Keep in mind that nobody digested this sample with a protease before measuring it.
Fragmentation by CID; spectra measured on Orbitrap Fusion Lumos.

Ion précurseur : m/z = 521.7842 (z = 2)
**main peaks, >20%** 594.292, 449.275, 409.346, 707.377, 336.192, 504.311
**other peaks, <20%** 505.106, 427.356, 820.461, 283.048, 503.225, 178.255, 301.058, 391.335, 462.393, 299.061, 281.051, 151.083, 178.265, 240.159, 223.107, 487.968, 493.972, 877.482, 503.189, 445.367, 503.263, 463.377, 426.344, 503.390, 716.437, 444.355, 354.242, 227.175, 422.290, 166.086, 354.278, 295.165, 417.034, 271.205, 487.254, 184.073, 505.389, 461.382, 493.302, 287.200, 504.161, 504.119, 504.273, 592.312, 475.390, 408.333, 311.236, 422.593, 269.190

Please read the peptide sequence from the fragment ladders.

In neutral form, the 2+ precursor at m/z 521.7842 has a mass of 1041.554 Da.

We read the y series from the C-terminus, starting from water plus a proton (19.018):
y1 166.086: +147.068 = F
y2 223.107: +57.021 = G
y3 336.192: +113.085 = L/I
y4 449.275: +113.083 = L/I
y? 716.437: +267.162 = a gap, left open
Step from the last y ion to MH+: 326.12 = possibly Y + Y

Take a proton (1.007) as the start and read the b series from the N-terminus:
b? 594.292: +593.285 = a gap, left open
b? 707.377: +113.085 = L/I
b? 820.461: +113.084 = L/I
b? 877.482: +57.021 = G
Delta mass, final b ion to full peptide (MH+ minus water): 147.07 = F

These singly charged ions give only part of the sequence: <gap 326.12><gap 267.162>LLGF. I and L are not distinguished.

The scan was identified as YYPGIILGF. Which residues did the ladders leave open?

The gap of 326.12 is YY, calculated 326.127.
The gap of 267.162 is PGI, calculated 267.158.
Peptide mass: 1041.554 Da (calculated).

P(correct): 99%
Peak assignments: 166.086 y1; 223.107 y2; 227.175 int. II; 336.192 y3; 449.275 y4; 594.292 b5; 707.377 b6; 716.437 y7; 820.461 b7; 877.482 b8